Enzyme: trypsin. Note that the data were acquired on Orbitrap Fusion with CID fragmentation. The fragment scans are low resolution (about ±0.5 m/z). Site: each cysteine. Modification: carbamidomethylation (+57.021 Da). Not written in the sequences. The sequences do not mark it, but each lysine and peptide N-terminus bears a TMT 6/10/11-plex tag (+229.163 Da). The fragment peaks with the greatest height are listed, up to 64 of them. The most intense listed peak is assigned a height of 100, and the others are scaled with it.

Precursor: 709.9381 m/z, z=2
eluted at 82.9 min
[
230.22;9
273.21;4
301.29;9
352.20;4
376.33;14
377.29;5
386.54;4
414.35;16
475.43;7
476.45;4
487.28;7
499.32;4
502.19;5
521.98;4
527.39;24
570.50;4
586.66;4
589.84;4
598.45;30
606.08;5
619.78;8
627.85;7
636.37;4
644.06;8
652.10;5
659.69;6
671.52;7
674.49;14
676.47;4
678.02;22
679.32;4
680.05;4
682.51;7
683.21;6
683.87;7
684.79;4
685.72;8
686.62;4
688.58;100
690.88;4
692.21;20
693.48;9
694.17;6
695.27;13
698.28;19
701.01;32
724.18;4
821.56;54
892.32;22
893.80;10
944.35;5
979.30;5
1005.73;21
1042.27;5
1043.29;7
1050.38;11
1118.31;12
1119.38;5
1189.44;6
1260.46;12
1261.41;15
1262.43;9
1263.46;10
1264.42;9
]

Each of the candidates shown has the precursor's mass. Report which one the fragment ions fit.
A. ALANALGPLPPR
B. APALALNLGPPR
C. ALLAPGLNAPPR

C.

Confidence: 99%
Fragment matches: 273.21 = a1, 301.29 = b1, 352.20 = y3-NH3, 414.35 = b2, 499.32 = a3, 527.39 = b3, 570.50 = a4, 598.45 = b4, 695.27 = b5, 701.01 = parent-H2O²⁺, 821.56 = y8, 892.32 = y9, 1005.73 = y10